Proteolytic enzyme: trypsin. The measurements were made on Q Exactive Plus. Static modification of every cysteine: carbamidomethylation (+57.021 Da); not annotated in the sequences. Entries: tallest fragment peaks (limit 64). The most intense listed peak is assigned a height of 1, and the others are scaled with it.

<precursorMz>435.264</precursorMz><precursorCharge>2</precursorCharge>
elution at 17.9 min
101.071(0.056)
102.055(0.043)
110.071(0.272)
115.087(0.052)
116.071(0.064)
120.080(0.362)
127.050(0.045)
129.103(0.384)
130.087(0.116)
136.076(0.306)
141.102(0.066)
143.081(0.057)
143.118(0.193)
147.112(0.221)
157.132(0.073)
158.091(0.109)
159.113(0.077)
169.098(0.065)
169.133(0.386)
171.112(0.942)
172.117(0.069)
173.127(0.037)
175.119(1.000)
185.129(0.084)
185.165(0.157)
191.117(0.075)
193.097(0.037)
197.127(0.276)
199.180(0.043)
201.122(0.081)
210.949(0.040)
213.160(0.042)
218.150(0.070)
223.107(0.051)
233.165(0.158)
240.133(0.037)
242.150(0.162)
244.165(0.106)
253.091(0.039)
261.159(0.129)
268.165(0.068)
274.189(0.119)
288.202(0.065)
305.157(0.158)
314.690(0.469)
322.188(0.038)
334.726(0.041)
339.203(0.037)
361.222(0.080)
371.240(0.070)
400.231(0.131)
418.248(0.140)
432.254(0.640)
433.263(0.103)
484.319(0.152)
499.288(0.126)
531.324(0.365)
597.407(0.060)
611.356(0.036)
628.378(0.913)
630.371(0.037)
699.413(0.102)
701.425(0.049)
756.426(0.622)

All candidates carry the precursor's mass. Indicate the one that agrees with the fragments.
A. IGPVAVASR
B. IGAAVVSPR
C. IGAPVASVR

Answer: C

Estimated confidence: confident
Explained peaks:
internal AP-CO: 141.10
a2: 143.12
y1-NH3: 158.09
internal AP: 169.10
internal PV-CO: 169.13
b2: 171.11
b2 13C: 172.12
y1: 175.12
internal PV: 197.13
b3: 242.15
internal APV: 268.17
y2: 274.19
y6++: 314.69
b4: 339.20
y3: 361.22
y4: 432.25
y5: 531.32
y6-NH3: 611.36
y6: 628.38
y7: 699.41
y8: 756.43